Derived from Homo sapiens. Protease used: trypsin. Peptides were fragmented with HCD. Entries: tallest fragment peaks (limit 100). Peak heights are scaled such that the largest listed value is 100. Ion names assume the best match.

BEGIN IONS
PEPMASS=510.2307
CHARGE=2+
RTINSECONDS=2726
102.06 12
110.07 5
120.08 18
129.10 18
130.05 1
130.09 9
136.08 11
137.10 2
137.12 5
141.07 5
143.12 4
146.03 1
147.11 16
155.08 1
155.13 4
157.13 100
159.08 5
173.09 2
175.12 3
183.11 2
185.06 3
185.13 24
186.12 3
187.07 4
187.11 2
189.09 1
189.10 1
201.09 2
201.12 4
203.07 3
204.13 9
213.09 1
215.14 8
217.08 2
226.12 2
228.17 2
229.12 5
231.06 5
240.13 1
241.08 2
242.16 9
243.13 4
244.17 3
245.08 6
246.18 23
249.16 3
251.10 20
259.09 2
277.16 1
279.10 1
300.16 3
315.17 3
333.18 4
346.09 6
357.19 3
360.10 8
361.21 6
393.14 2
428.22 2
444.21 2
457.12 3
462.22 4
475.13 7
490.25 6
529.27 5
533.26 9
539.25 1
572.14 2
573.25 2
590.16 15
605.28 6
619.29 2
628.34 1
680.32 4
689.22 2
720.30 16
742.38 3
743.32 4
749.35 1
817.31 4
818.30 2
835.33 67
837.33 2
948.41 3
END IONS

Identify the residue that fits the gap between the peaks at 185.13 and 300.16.
The residue matching the gap of 115.03 is aspartate (D), residue mass 115.03.

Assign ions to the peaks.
[(102.06, "imm(E)"), (129.10, "y1-H2O"), (130.09, "y1-NH3"), (147.11, "y1"), (157.13, "a2"), (185.13, "b2"), (201.12, "internal LD-CO"), (203.07, "internal DD-CO"), (217.08, "internal DE-CO"), (228.17, "y2-H2O"), (229.12, "internal LD"), (231.06, "internal DD"), (245.08, "internal DE"), (246.18, "y2"), (300.16, "b3"), (346.09, "internal DDD"), (360.10, "internal DDE"), (361.21, "y3"), (475.13, "internal DDDE"), (490.25, "y4"), (605.28, "y5"), (720.30, "y6"), (818.30, "y7-NH3"), (835.33, "y7")]

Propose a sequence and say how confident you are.
  ALDDDEDVK - 99%